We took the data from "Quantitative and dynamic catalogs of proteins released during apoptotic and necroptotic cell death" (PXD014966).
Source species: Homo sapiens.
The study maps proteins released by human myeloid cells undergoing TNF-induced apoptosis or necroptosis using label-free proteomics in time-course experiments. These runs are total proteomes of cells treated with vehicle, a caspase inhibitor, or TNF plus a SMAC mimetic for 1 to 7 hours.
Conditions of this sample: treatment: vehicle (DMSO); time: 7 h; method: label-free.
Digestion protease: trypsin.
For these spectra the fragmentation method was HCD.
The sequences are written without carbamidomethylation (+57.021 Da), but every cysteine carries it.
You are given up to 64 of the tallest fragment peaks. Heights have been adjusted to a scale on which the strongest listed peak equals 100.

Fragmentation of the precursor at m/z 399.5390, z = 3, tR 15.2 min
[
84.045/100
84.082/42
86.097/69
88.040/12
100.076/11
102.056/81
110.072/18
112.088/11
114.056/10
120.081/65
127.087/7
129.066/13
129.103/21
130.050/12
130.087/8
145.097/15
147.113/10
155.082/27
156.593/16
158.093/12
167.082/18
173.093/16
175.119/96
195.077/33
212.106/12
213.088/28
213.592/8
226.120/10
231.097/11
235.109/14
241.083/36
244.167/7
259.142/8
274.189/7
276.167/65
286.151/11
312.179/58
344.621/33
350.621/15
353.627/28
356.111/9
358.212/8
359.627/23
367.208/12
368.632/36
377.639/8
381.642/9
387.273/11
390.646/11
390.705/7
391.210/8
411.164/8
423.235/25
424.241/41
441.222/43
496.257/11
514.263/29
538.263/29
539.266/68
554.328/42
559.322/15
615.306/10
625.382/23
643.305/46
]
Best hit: ERVEELEHR
Confidence: confident
Modified residues: none | Formula: C49H81N17O18 | Monoisotopic mass: 1195.5945 Da | Share of listed intensity explained: 39% | Bond coverage: 6 of 8 | From protein: Golgin subfamily A member 2 (GOLGA2, Q08379) | Organism: Homo sapiens | Precursor neutral mass: 1195.595 Da
Peak identities:
[
84.045/100 = imm. E-H2O
84.082/42 = unknown
86.097/69 = imm. L/I
88.040/12 = unknown
100.076/11 = unknown
102.056/81 = a1
110.072/18 = imm. H
112.088/11 = imm. R-NH3
114.056/10 = unknown
120.081/65 = unknown
127.087/7 = unknown
129.066/13 = unknown
129.103/21 = unknown
130.050/12 = unknown
130.087/8 = unknown
145.097/15 = unknown
147.113/10 = unknown
155.082/27 = unknown
156.593/16 = y2(2+)
158.093/12 = y1-NH3
167.082/18 = unknown
173.093/16 = unknown
175.119/96 = y1
195.077/33 = unknown
212.106/12 = y3-H2O(2+)
213.088/28 = unknown
213.592/8 = unknown
226.120/10 = unknown
231.097/11 = unknown
235.109/14 = unknown
241.083/36 = unknown
244.167/7 = unknown
259.142/8 = unknown
274.189/7 = unknown
276.167/65 = unknown
286.151/11 = b2
312.179/58 = y2
344.621/33 = unknown
350.621/15 = unknown
353.627/28 = unknown
356.111/9 = unknown
358.212/8 = unknown
359.627/23 = unknown
367.208/12 = b3-H2O
368.632/36 = unknown
377.639/8 = unknown
381.642/9 = unknown
387.273/11 = unknown
390.646/11 = unknown
390.705/7 = unknown
391.210/8 = unknown
411.164/8 = unknown
423.235/25 = unknown
424.241/41 = unknown
441.222/43 = y3
496.257/11 = b4-H2O
514.263/29 = b4
538.263/29 = unknown
539.266/68 = unknown
554.328/42 = unknown
559.322/15 = unknown
615.306/10 = unknown
625.382/23 = unknown
643.305/46 = b5
]